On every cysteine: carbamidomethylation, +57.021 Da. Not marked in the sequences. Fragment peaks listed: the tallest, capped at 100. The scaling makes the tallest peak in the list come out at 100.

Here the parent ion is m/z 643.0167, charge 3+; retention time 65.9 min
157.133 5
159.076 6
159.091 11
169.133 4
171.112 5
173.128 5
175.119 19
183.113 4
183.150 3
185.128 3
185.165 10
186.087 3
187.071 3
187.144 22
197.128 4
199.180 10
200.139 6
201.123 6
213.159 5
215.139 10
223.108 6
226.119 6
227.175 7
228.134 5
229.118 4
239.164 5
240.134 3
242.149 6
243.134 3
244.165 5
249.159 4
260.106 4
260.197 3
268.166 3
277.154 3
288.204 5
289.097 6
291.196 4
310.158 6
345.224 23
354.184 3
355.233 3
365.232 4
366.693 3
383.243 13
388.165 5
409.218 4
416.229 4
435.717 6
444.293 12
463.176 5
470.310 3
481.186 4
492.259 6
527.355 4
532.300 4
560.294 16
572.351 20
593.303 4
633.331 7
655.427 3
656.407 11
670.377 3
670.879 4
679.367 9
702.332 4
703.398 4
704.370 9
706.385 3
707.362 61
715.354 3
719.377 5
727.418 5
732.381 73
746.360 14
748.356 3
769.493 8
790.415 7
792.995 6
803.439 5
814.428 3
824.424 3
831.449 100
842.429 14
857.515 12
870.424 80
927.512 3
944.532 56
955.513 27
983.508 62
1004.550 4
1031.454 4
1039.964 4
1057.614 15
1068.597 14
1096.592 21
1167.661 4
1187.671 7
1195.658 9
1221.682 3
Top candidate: RFGAGAFYLIVCQVGLR (99%)
Molecular formula: C89H139N25O21S | Mass error: -0.8 ppm | Backbone bonds with an ion: 11 of 16 | Residues the ladder does not order: R1-A6
Ion assignments: 175.119 is y(1) | 288.204 is y(2) | 345.224 is y(3) | 444.293 is y(4) | 572.351 is y(5) | 732.381 is y(6) | 366.693 is y(6)²⁺ | 831.449 is y(7) | 416.229 is y(7)²⁺ | 944.532 is y(8) | 1057.614 is y(9) | 560.294 is b(6) | 707.362 is b(7) | 354.184 is b(7)²⁺ | 870.424 is b(8) | 435.717 is b(8)²⁺ | 983.508 is b(9) | 492.259 is b(9)²⁺ | 1096.592 is b(10) | 1195.658 is b(11) | 715.354 is y(6)-NH3 | 814.428 is y(7)-NH3 | 927.512 is y(8)-NH3 | 532.300 is a(6) | 679.367 is a(7) | 842.429 is a(8) | 955.513 is a(9) | 1068.597 is a(10) | 1167.661 is a(11) | 171.112 is int(GL) | 185.165 is int(IV-CO) | 186.087 is int(GAG) | 199.180 is int(LI-CO) | 200.139 is int(QV-CO) | 213.159 is int(IV) | 227.175 is int(LI) | 228.134 is int(QV) | 249.159 is int(YL-CO) | 260.106 is int(VC) | 277.154 is int(YL) | 289.097 is int(CQ) | 388.165 is int(VCQ)

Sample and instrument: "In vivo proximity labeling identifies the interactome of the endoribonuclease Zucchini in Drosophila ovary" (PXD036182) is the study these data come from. Species of origin: Drosophila melanogaster. Sample details: material: ovary; genotype: transgenic Zucchini-TurboID; treatment: bait: Zucchini-TurboID; extract: streptavidin-enriched biotinylated peptides. The sample was digested using trypsin. Acquired on Orbitrap Eclipse with HCD.